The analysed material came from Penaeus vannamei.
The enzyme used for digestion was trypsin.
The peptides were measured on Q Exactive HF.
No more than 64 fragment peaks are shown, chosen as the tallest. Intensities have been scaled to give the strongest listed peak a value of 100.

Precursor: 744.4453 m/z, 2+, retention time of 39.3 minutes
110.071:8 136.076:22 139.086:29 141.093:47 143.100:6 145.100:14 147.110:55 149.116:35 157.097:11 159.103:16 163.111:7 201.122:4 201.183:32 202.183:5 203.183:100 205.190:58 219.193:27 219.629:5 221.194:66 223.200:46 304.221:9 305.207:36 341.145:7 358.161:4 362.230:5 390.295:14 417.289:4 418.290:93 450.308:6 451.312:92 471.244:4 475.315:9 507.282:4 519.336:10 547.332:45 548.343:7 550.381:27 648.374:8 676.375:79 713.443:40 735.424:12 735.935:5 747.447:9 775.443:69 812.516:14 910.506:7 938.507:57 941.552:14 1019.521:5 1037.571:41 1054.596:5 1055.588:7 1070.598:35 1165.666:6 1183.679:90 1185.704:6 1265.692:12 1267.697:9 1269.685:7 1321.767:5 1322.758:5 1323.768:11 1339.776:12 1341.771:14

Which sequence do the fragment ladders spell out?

Precursor m/z 744.4453 at 2+ works out to 1486.876 Da neutral mass.

y-ion ladder, read starting at the C-terminus, from H2O plus a proton (19.018):
y1 451.312: +432.294 = K(+304.21)
y2 550.381: +99.069 = V
y3 713.443: +163.062 = Y
y4 812.516: +99.073 = V
y5 941.552: +129.036 = E
y6 1070.598: +129.046 = E
Subtracting the last y ion from MH+: 417.29 = L/I with the terminal +304.21

b series, reading in from the N-terminus, initial value a proton (1.007):
b1 418.290: +417.283 = L/I with the terminal +304.21
b2 547.332: +129.042 = E
b3 676.375: +129.043 = E
b4 775.443: +99.068 = V
b5 938.507: +163.064 = Y
b6 1037.571: +99.064 = V
Remainder from the last b ion to MH+ minus water: 432.30 = K(+304.21)

For the matched peptide, [iTRAQ8plex]-LEEVYVK[iTRAQ8plex], the calculated mass is 1486.886 Da. Caveat: nothing in these steps tells L from I.

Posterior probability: 99%
Explained peaks: 136.076 imm. Y, 305.207 cleaved tag, 390.295 a1, 418.290 b1, 451.312 y1, 519.336 a2, 547.332 b2, 550.381 y2, 648.374 a3, 676.375 b3, 713.443 y3, 735.935 parent-NH3^2, 747.447 a4, 775.443 b4, 812.516 y4, 910.506 a5, 938.507 b5, 941.552 y5, 1037.571 b6, 1070.598 y6